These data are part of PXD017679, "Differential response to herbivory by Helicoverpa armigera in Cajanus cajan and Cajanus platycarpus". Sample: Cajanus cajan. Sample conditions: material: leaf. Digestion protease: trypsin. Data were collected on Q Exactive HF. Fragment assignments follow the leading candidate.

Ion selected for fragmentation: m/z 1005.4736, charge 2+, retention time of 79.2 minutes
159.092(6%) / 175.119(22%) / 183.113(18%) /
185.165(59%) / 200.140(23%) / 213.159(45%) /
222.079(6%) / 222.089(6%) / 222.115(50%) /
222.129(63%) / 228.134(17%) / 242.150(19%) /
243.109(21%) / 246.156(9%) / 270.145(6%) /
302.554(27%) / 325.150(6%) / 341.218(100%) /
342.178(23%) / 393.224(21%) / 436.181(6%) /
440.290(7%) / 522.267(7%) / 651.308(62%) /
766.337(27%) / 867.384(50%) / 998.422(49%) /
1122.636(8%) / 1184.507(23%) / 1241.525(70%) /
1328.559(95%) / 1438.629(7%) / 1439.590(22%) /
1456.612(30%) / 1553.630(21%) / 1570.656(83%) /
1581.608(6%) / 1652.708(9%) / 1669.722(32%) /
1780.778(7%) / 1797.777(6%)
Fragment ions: [(175.12, "y1 +R"), (246.16, "y2 +A"), (393.22, "y3 +F"), (522.27, "y4 +E"), (651.31, "y5 +E"), (766.34, "y6 +D"), (867.38, "y7 +T"), (998.42, "y8 +M"), (1184.51, "y9 +W"), (1241.53, "y10 +G"), (1328.56, "y11 +S"), (1456.61, "y12 +Q"), (1570.66, "y13 +N"), (1669.72, "y14 +V"), (1797.78, "y15 +Q"), (213.16, "b2 +VI"), (341.22, "b3 +Q"), (440.29, "b4 +V"), (1439.59, "y12-NH3"), (1553.63, "y13-NH3"), (1652.71, "y14-NH3"), (185.17, "a2"), (200.14, "QV-CO internal"), (228.13, "QV internal"), (242.15, "IQ internal"), (243.11, "NQ internal"), (342.18, "QVN internal"), (159.09, "Imm-W")]
Peptide candidates:
  VIQVNQSGWMTDEEFAR (very strong)
Modifications: none; Formula: C87H132N24O29S; Theoretical neutral mass: 2008.9313 Da; Mass error: +0.7 ppm; Protein: Lipoxygenase (KK1_018218, A0A151T9B8); Position in protein: 241-257; Species: Cajanus cajan; Residues the ladder does not order: V1-I2